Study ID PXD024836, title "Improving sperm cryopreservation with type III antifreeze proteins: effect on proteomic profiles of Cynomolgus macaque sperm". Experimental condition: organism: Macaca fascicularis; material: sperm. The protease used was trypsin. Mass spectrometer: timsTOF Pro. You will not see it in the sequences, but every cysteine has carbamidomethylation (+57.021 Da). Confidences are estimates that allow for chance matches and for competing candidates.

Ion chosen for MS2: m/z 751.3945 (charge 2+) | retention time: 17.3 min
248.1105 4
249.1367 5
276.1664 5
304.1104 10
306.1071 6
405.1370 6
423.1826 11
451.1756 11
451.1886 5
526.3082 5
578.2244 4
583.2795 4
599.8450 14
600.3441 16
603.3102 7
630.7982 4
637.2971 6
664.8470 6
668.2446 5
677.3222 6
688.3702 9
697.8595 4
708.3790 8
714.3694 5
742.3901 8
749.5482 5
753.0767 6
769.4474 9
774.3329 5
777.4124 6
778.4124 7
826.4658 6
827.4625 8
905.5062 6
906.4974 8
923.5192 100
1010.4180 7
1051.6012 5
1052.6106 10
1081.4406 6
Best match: STDFKPGPQLQGVK, probability 0.90
Chemical formula: C67H108N18O21
Precursor error: -12.8 ppm
Matched intensity: 56%
Precursor neutral mass: 1500.774 Da
Residues the ladder does not order: S1-D3, P8-K14
Peak annotations:
  769.4474 y7
  826.4658 y8
  923.5192 y9
  1051.6012 y10
  526.3082 y10²⁺
  599.8450 y11²⁺
  304.1104 b3
  451.1756 b4
  906.4974 y9-NH3
  423.1826 a4
  742.3901 prec-H2O²⁺
  276.1664 int(FK)
  600.3441 y11²⁺+i